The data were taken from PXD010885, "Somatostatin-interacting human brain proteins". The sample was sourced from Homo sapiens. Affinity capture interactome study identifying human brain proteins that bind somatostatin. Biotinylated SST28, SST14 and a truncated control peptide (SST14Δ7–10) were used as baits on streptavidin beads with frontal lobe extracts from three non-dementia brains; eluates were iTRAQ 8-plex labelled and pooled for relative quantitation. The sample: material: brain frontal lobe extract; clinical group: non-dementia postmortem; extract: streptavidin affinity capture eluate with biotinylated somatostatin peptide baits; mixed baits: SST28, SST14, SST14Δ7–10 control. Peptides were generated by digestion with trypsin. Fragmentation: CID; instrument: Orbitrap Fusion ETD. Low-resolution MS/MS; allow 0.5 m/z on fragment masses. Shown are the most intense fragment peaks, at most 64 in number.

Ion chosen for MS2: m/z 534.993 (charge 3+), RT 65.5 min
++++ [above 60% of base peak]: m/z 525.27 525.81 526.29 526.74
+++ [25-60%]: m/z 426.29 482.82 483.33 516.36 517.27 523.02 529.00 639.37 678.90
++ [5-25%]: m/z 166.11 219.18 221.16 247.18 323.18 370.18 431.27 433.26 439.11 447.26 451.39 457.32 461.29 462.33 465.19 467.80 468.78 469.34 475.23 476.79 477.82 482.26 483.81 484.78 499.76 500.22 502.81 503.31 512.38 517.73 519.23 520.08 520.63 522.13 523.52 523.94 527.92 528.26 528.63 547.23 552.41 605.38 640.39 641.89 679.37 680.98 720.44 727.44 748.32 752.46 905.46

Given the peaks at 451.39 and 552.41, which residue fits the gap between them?
The distance between the peaks is 101.02, which fits the residue mass of threonine (T), 101.05.

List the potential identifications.
FVK(+304.21)GDISTK(+304.21)
How sure: 99%

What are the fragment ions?
y1 (451.39); y2 (552.41); y3 (639.37); y4 (752.46); y7²⁺ (678.90); b2 (247.18); b5²⁺ (426.29); b6²⁺ (482.82); b7²⁺ (526.29); y1-H2O (433.26); b7-H2O²⁺ (517.27); a2 (219.18); y3 isotope (640.39)

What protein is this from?
Propionyl-CoA carboxylase alpha chain, mitochondrial (PCCA, P05165), residues 494 to 502.

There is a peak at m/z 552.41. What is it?
You are looking at y2 at m/z 552.41, which corresponds to the last 2 residues (TK), charge 1+.